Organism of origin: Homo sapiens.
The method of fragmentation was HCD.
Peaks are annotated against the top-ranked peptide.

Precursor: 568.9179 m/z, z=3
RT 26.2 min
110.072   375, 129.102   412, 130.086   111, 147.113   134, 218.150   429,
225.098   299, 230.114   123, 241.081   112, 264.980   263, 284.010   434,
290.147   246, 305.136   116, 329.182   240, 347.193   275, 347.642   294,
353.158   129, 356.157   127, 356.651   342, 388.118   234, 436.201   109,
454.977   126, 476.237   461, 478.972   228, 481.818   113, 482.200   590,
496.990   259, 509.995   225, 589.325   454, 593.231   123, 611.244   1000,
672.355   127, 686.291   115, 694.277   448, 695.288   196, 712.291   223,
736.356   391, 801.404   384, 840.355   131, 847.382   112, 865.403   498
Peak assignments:
147.113 y1
218.150 y2
347.193 y3
476.237 y4
589.325 y5
736.356 y6
865.403 y7
225.098 b2
353.158 b3
482.200 b4
611.244 b5
712.291 b6
356.651 b6^2+
840.355 b7
129.102 y1-H2O
130.086 y1-NH3
329.182 y3-H2O
672.355 y6-CH4SO
801.404 y7-CH4SO
847.382 y7-H2O
593.231 b5-H2O
694.277 b6-H2O
347.642 b6-H2O^2+
230.114 int. TQ
110.072 Imm-H
ID: HSQEETQEM[Oxidation]LEEAK (99%)
Elemental formula: C68H109N19O30S
Error: +0.6 ppm
Explained intensity: 74%
Protein match: Prefoldin subunit 4 (PFDN4, Q9NQP4)